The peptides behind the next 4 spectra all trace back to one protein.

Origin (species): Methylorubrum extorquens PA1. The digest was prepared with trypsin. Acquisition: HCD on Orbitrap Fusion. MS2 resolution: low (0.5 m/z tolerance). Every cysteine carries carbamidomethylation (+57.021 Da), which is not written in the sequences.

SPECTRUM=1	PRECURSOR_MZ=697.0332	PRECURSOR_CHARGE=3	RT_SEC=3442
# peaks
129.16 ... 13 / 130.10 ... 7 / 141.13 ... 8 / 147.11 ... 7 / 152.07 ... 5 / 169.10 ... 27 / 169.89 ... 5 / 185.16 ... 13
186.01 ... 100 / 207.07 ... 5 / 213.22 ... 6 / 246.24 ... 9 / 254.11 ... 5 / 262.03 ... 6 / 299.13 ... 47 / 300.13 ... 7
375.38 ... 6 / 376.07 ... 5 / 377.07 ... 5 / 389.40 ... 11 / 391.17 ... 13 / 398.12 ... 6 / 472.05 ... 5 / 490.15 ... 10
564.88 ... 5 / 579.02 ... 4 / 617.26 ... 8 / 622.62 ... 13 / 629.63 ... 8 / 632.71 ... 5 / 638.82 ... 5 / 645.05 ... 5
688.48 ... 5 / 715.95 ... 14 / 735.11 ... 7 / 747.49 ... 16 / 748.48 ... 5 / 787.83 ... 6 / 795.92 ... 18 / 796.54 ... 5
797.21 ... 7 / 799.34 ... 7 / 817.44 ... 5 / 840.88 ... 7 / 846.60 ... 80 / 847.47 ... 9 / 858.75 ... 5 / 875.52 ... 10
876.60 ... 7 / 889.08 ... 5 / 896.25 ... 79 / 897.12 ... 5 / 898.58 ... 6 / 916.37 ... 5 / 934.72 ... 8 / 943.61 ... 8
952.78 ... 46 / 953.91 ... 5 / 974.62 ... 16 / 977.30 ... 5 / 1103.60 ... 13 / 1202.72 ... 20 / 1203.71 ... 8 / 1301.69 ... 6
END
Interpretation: GQIVTCEVVEVKDSGLEVK - 99%
Assigned peaks:
m/z 147.11: y1
m/z 246.24: y2
m/z 375.38: y3
m/z 747.49: y7
m/z 875.52: y8
m/z 974.62: y9
m/z 1103.60: y10
m/z 1202.72: y11
m/z 1301.69: y12
m/z 715.95: y13++
m/z 795.92: y14++
m/z 846.60: y15++
m/z 896.25: y16++
m/z 952.78: y17++
m/z 186.01: b2
m/z 299.13: b3
m/z 129.16: y1-H2O
m/z 943.61: y17-H2O++
m/z 169.10: b2-NH3
m/z 748.48: y7 iso1
m/z 876.60: y8 iso1
m/z 1203.71: y11 iso1

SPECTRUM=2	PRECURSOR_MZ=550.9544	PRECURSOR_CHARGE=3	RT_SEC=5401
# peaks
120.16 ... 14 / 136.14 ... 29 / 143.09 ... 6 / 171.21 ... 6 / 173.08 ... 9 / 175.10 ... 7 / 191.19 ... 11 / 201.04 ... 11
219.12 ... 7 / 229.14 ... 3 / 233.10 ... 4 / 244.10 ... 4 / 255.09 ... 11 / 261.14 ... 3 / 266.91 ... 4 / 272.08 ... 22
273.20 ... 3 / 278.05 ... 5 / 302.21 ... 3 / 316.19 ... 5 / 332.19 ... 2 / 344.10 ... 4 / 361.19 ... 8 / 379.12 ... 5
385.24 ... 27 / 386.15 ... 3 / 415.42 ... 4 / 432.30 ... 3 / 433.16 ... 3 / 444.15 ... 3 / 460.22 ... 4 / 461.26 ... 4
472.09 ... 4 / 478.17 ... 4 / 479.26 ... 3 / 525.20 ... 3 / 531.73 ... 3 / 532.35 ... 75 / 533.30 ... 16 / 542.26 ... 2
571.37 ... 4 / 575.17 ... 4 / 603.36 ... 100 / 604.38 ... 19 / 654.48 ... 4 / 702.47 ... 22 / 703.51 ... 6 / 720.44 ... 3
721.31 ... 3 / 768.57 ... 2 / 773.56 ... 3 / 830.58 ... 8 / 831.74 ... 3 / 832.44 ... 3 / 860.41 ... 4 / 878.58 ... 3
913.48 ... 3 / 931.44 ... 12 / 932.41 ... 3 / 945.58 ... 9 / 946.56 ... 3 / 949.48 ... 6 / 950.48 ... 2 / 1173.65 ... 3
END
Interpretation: GGYTVDLDGAVAFLPR - 99%
Assigned peaks:
m/z 175.10: y1
m/z 272.08: y2
m/z 385.24: y3
m/z 532.35: y4
m/z 603.36: y5
m/z 302.21: y5++
m/z 702.47: y6
m/z 773.56: y7
m/z 830.58: y8
m/z 945.58: y9
m/z 1173.65: y11
m/z 278.05: b3
m/z 379.12: b4
m/z 478.17: b5
m/z 949.48: b10
m/z 255.09: y2-NH3
m/z 361.19: b4-H2O
m/z 460.22: b5-H2O
m/z 860.41: b9-H2O
m/z 931.44: b10-H2O
m/z 120.16: imm(F)
m/z 136.14: imm(Y)
m/z 386.15: y3 iso1
m/z 533.30: y4 iso1
m/z 604.38: y5 iso1
m/z 703.51: y6 iso1
m/z 831.74: y8 iso1
m/z 932.41: b10-H2O iso1
m/z 946.56: y9 iso1
m/z 950.48: b10 iso1

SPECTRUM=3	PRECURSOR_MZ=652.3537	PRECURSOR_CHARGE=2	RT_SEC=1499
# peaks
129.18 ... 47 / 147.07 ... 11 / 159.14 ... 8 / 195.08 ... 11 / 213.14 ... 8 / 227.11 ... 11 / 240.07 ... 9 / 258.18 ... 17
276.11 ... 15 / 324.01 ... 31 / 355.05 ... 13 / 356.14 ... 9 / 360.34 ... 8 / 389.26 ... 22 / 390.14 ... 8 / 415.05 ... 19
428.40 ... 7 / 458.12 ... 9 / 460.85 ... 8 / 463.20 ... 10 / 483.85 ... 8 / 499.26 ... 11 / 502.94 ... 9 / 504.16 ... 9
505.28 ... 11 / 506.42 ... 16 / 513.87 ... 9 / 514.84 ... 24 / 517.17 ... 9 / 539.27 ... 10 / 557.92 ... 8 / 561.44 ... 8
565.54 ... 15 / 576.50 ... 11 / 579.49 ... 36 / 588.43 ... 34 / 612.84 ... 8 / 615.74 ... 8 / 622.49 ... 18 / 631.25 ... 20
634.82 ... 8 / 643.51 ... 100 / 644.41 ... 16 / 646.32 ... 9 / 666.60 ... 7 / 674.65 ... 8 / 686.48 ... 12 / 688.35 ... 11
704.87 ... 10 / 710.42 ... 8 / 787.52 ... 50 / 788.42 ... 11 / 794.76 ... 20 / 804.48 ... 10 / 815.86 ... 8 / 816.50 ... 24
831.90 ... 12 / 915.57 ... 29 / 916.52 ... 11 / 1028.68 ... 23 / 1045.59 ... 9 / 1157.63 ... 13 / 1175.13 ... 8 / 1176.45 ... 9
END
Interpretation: REESWVKLEK - 99%
Assigned peaks:
m/z 147.07: y1
m/z 276.11: y2
m/z 389.26: y3
m/z 517.17: y4
m/z 415.05: b3
m/z 688.35: b5
m/z 787.52: b6
m/z 915.57: b7
m/z 1028.68: b8
m/z 1157.63: b9
m/z 579.49: b9++
m/z 499.26: y4-H2O
m/z 129.18: a1
m/z 258.18: a2 or y2-H2O
m/z 643.51: prec-H2O++
m/z 159.14: imm(W)
m/z 390.14: y3 iso1
m/z 788.42: b6 iso1
m/z 916.52: b7 iso1

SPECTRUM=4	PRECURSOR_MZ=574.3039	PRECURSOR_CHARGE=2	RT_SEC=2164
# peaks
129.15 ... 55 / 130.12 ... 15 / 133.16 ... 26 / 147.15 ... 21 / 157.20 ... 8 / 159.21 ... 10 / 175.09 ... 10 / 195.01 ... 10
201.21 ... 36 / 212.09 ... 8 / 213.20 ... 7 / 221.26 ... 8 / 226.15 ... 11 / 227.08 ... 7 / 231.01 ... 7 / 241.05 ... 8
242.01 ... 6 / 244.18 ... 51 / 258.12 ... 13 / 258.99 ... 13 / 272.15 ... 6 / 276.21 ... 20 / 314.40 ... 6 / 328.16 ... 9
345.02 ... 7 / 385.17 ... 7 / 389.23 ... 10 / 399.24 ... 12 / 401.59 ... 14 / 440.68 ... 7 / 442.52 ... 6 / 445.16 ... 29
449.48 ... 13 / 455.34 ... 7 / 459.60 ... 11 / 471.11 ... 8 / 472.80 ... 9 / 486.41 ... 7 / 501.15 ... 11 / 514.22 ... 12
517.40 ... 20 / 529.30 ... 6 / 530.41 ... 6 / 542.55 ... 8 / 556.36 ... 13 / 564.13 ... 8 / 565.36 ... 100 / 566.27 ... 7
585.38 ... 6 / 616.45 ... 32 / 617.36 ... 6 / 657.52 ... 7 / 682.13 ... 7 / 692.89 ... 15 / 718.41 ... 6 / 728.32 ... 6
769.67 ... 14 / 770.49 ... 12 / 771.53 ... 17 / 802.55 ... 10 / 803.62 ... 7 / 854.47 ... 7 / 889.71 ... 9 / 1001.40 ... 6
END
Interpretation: EESWVKLEK - 99%
Assigned peaks:
m/z 147.15: y1
m/z 276.21: y2
m/z 389.23: y3
m/z 517.40: y4
m/z 616.45: y5
m/z 802.55: y6
m/z 889.71: y7
m/z 1001.40: b8
m/z 129.15: y1-H2O
m/z 258.12: y2-H2O
m/z 241.05: b2-H2O
m/z 328.16: b3-H2O
m/z 514.22: b4-H2O
m/z 854.47: b7-H2O
m/z 565.36: prec-H2O++
m/z 159.21: imm(W)
m/z 617.36: y5 iso1
m/z 803.62: y6 iso1

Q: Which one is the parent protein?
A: 30S ribosomal protein S1 (rpsA, A0A1S1P200).

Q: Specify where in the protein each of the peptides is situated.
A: REESWVKLEK (101-110), EESWVKLEK (102-110), GGYTVDLDGAVAFLPR (128-143), GQIVTCEVVEVKDSGLEVK (460-478).

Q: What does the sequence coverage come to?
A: The protein has 570 residues and they cover 45 of them (8%).